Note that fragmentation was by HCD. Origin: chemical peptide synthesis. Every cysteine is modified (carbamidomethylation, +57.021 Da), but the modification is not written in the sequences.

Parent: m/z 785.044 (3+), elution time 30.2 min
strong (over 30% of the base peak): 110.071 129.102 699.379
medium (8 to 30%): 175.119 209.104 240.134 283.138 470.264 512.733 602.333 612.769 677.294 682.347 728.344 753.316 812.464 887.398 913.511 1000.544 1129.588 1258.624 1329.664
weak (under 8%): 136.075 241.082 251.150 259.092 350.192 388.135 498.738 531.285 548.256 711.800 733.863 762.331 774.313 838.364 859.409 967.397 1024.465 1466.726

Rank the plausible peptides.
1. KEEEEEIHAEESTIPANLER: high, 99%

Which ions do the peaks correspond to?
Imm-H	110.07
y1	175.12
internal-HA	209.10
b2-H2O	240.13
internal-EE-H2O	241.08
internal-IH	251.15
internal-EE	259.09
internal-PAN	283.14
y6(2+)	350.19
internal-EEE	388.14
b8(2+)	512.73
y4	531.29
b9(2+)	548.26
y5	602.33
b10(2+)	612.77
b11(2+)	677.29
y6-NH3	682.35
y6	699.38
b12-H2O(2+)	711.80
y13(2+)	733.86
b13-H2O(2+)	762.33
b6	774.31
y7	812.46
a7	859.41
b7	887.40
y8	913.51
y9	1000.54
b8	1024.47
y10	1129.59
y11	1258.62
y12	1329.66
y13	1466.73

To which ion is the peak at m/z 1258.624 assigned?
That peak, m/z 1258.624, is y11: the last 11 residues (EESTIPANLER), charge 1+.

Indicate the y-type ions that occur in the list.
y1, y4, y5, y6, y7, y8, y9, y10, y11, y12 and y13.

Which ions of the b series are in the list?
b6, b7, b8, b9, b10 and b11.